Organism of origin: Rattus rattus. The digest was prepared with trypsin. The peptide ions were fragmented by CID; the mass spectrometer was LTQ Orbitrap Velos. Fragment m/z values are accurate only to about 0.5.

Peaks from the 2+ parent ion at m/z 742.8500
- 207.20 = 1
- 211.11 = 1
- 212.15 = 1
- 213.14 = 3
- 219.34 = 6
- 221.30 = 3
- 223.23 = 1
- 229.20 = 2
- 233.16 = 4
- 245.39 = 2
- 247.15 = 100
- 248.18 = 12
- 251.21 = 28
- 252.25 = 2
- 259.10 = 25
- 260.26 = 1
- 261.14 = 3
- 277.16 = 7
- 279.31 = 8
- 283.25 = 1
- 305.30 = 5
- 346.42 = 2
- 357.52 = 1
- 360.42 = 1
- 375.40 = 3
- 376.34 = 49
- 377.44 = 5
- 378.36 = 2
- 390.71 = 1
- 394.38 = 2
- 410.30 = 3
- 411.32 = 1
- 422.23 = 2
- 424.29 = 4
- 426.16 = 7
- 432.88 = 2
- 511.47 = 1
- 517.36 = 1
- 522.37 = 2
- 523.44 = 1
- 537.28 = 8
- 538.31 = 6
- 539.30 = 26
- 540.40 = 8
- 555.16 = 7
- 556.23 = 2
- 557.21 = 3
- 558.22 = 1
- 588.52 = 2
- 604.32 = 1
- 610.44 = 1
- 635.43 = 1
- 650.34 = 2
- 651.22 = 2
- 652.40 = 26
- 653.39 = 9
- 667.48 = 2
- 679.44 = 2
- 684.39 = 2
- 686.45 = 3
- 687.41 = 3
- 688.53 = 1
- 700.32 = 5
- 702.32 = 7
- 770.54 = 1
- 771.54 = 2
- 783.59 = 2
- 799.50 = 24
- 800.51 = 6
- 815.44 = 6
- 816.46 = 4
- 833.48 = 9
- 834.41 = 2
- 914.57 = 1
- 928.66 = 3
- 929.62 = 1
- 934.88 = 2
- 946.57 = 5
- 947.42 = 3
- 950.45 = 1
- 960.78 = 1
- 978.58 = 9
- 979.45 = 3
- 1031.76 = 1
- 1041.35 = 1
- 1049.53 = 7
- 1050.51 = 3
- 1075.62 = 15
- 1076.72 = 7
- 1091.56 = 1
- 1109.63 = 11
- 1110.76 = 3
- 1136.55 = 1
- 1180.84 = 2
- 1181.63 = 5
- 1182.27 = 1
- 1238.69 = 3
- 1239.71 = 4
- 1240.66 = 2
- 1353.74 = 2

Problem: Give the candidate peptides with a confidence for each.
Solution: (+304.21)-AYLM(+15.99)EM(+15.99)YDI
Conf.: 0.99

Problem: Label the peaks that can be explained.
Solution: y2-H2O = 229.20 | y2 = 247.15 | b1 = 376.34 | b1 13C = 377.44 | y3 = 410.30 | y3 13C = 411.32 | b2 = 539.30 | b2 13C = 540.40 | y4 = 557.21 | b3 = 652.40 | b3 13C = 653.39 | y5 = 686.45 | b4 = 799.50 | b4 13C = 800.51 | y6-H2O = 815.44 | y6 = 833.48 | y6 13C = 834.41 | b5 = 928.66 | b5 13C = 929.62 | y7 = 946.57 | y7 13C = 947.42 | b6 = 1075.62 | b6 13C = 1076.72 | y8 = 1109.63 | y8 13C = 1110.76 | b7 = 1238.69 | b8 = 1353.74

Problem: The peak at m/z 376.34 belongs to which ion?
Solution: The ion at m/z 376.34 is b1, corresponding to the first residue (A), charge 1+.

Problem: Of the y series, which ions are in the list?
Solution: y2, y3, y4, y5, y6, y7 and y8.

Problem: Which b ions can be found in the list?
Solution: b1, b2, b3, b4, b5, b6, b7 and b8.

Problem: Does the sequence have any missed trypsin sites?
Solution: No missed sites.